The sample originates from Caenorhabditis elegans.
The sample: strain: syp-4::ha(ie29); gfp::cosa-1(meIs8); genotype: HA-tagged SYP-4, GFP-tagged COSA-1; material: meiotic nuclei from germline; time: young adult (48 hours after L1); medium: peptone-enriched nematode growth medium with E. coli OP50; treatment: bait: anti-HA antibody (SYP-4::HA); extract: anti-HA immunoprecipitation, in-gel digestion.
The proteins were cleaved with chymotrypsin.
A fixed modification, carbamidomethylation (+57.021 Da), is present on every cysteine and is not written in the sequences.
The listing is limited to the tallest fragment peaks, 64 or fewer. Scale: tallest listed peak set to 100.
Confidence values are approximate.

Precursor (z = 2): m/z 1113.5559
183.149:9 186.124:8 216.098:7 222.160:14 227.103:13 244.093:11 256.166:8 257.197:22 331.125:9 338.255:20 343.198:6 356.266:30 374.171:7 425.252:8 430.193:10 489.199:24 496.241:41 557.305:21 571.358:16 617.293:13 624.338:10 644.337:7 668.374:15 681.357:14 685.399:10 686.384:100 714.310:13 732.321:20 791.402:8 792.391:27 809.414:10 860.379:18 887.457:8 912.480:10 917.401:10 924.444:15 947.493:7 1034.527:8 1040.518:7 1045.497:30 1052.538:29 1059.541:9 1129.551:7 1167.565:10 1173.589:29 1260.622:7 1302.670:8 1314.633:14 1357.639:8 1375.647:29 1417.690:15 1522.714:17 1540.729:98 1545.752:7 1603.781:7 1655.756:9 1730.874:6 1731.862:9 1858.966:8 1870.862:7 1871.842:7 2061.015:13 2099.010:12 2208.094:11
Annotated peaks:
- 186.124: GK internal
- 216.098: SQ internal
- 227.103: PE internal
- 244.093: QD internal
- 257.197: b2
- 331.125: SQD internal
- 338.255: b3-H2O
- 356.266: b3
- 374.171: PEF internal
- 430.193: VSQD internal
- 489.199: DPEF internal
- 496.241: y4
- 571.358: b5
- 617.293: PEFDK internal
- 624.338: y5
- 668.374: b6-H2O
- 681.357: y6
- 686.384: b6
- 732.321: PEFDKD internal
- 791.402: y7-H2O
- 792.391: y7-NH3
- 809.414: y7
- 912.480: b8
- 924.444: y8
- 1034.527: y9-H2O
- 1052.538: y9
- 1059.541: b9
- 1167.565: y10
- 1302.670: b11
- 1314.633: y11
- 1417.690: b12
- 1522.714: y13-H2O
- 1540.729: y13
- 1545.752: b13
- 1655.756: y14
- 1730.874: b15
- 1858.966: b16
- 1870.862: y16
- 2061.015: b18
Possible sequences:
1) KKVSQDPEFDKDQGKKSDF	99%
Precursor error: +0.4 ppm
Bond coverage: 14 of 18
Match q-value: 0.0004
Species: Caenorhabditis elegans
Precursor neutral mass: 2225.097 Da
Residues the ladder does not order: S4-Q5, P7-E8, S17-D18